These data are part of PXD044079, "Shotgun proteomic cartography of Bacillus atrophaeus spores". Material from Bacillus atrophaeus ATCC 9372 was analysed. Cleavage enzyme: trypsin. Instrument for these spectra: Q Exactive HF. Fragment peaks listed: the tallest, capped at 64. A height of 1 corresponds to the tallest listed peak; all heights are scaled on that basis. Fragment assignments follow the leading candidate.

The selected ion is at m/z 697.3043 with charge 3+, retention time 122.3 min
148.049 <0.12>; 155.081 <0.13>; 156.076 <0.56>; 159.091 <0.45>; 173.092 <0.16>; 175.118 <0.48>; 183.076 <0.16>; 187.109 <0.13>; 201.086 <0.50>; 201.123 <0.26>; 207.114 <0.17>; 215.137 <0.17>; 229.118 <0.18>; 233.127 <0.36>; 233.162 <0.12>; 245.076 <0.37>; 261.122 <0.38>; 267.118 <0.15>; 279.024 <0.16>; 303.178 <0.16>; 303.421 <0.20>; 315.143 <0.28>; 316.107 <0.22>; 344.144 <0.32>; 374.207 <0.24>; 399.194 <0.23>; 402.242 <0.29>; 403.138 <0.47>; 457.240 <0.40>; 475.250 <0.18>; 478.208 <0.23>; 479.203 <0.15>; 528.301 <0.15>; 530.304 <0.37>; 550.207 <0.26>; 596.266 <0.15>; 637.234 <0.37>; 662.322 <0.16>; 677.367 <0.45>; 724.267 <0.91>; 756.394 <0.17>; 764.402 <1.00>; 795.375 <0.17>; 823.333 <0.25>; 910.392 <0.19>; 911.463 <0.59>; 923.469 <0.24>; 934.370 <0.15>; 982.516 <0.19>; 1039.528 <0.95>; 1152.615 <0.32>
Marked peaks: y(1) 156.076, y(2) 316.107, y(3) 403.138, y(4) 550.207, y(5) 637.234, y(6) 724.267, y(7) 823.333, b(2) 315.143, b(3) 478.208, b(6) 795.375, b(7) 910.392, y(8)-H2O 934.370, internal DLD 344.144, immonium W 159.091
Peptide candidates:
* WQYFGIDLDEVSSFSC(+57.02)H: 99%
Molecular formula: C95H128N22O30S | Error: +1.1 ppm | Explained intensity: 31% | Organism: Bacillus atrophaeus
Probably co-isolated: EAVPYLTYLGAFSFQVQR (3+, m/z 697.03): y(1) 175.118, b(2) 201.086, y(2) 303.178, y(3) 402.242, y(4) 530.304, y(5) 677.367, y(6) 764.402, y(7) 911.463, y(9) 1039.528, y(10) 1152.615